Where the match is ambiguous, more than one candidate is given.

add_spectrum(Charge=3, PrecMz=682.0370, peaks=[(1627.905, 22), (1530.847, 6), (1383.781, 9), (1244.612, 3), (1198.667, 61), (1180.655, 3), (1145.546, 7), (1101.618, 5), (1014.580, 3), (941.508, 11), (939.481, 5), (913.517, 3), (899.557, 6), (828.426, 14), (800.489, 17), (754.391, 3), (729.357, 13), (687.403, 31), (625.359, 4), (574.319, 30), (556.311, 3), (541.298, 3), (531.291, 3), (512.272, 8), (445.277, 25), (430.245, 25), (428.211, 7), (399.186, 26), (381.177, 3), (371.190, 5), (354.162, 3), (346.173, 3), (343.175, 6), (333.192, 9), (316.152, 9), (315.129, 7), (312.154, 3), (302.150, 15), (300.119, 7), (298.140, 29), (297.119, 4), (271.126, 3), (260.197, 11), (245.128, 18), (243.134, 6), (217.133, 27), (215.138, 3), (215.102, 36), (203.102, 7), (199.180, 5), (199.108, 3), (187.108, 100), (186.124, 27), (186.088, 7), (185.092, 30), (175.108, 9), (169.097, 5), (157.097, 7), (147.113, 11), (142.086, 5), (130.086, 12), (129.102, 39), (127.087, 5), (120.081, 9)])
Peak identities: y1 at 147.113 | y2 at 260.197 | y4 at 445.277 | y5 at 574.319 | y6 at 687.403 | y7 at 800.489 | y8 at 899.557 | y9 at 1014.580 | y10 at 1101.618 | y11 at 1198.667 | y13 at 1383.781 | y14 at 1530.847 | y15 at 1627.905 | b2 at 215.102 | b3 at 316.152 | b11 at 1145.546 | b12 at 1244.612 | y1-H2O at 129.102 | y1-NH3 at 130.086 | y5-H2O at 556.311 | y11-H2O at 1180.655 | b3-H2O at 298.140 | b4-H2O at 399.186 | b8-H2O at 828.426 | a2 at 187.108 | PS-CO internal at 157.097 | TT-CO internal at 175.108 | PS internal at 185.092 | GQ internal at 186.088 | GK internal at 186.124 | TP internal at 199.108 | TT internal at 203.102 | IE-CO internal at 215.138 | PF-CO internal at 217.133 | IE internal at 243.134 | PF internal at 245.128 | EGQ-H2O internal at 297.119 | PSD internal at 300.119 | PFG internal at 302.150 | EGQ internal at 315.129 | FGK internal at 333.192 | TPF internal at 346.173 | KPSD internal at 428.211 | PFGK internal at 430.245 | PSDVL internal at 512.272 | PSDVLI internal at 625.359 | immonium F at 120.081
Putative peptide: DVTTPFGKPSDVLIEGQIK, 0.99
Modifications: none; Formula: C92H150N22O30; Precursor mass error: +0.2 ppm; Explained intensity: 90%; Bonds covered: 15 of 18; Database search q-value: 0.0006

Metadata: The study covers Spodoptera frugiperda and Trichoplusia ni. Recorded for this sample: strain: Sf21; material: cells; extract: tryptic peptides, high pH reversed-phase prefractionated; method: MaxQuant Andromeda peak list, HCD FTMS. For digestion, trypsin was used. Where isotope peaks gave a fragment's charge, it was converted to its singly charged m/z.